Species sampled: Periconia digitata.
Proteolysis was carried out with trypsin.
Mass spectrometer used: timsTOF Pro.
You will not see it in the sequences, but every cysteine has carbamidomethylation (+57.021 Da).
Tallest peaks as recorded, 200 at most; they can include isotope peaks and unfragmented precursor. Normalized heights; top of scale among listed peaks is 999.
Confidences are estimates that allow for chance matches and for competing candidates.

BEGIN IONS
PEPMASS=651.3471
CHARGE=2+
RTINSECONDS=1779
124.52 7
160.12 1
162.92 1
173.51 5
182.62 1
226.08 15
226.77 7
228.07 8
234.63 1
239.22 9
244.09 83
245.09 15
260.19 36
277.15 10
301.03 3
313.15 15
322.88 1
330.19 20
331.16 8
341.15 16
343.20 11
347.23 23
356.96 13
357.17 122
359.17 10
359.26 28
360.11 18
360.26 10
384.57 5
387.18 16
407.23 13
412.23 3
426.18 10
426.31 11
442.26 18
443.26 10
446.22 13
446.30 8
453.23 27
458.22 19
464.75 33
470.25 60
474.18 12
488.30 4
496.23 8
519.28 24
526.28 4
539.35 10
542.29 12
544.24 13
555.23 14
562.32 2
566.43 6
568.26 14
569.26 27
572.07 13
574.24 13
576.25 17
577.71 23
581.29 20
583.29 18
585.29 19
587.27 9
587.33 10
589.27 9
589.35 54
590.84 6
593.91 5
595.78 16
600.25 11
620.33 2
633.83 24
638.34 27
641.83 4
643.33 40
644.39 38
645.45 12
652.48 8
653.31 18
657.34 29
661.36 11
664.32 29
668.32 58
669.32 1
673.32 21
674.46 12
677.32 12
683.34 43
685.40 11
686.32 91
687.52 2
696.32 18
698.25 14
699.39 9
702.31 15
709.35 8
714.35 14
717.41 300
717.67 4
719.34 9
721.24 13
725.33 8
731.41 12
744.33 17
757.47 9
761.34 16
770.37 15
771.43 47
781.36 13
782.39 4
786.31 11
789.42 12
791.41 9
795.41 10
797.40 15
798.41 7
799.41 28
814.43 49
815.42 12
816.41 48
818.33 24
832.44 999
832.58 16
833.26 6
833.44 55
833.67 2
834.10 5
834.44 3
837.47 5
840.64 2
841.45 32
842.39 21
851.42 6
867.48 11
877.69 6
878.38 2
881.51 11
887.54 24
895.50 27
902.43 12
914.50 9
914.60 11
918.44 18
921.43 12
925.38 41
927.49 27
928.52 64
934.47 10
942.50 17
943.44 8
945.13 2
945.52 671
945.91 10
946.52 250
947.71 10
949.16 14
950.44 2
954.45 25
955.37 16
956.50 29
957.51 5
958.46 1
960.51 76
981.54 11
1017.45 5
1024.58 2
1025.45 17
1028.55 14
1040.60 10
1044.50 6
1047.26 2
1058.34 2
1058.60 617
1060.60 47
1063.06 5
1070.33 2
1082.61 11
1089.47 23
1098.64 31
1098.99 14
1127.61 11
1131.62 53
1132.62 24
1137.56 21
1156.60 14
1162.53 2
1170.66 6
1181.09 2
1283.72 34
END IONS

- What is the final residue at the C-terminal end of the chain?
  Lysine, i.e. K.

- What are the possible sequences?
  DQLLDQTEVLK
Probability: 0.99

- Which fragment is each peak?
  244.09,b2+
260.19,y2+
357.17,b3+
359.26,y3+
360.26,y3+ 13C
442.26,a4+
443.26,a4+ 13C
453.23,b4-NH3+
458.22,int. LDQT
464.75,y8-NH3++
470.25,b4+
474.18,int. DQTE
488.30,y4+
568.26,b5-NH3+
585.29,b5+
589.35,y5+
696.32,b6-NH3+
699.39,y6-H2O+
717.41,y6+
814.43,y7-H2O+
815.42,y7-NH3+
832.44,y7+
833.44,y7+ 13C
834.44,y7+ 13C2
927.49,y8-H2O+
943.44,b8+
945.52,y8+
946.52,y8+ 13C
1040.60,y9-H2O+
1058.60,y9+
1137.56,b10-H2O+

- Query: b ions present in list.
  b2, b3, b4, b5 and b8.

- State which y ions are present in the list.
  y2, y3, y4, y5, y6, y7, y8 and y9.

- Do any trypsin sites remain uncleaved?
  No missed sites.

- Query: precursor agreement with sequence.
  The expected m/z is 651.3510, making the error -6.0 ppm.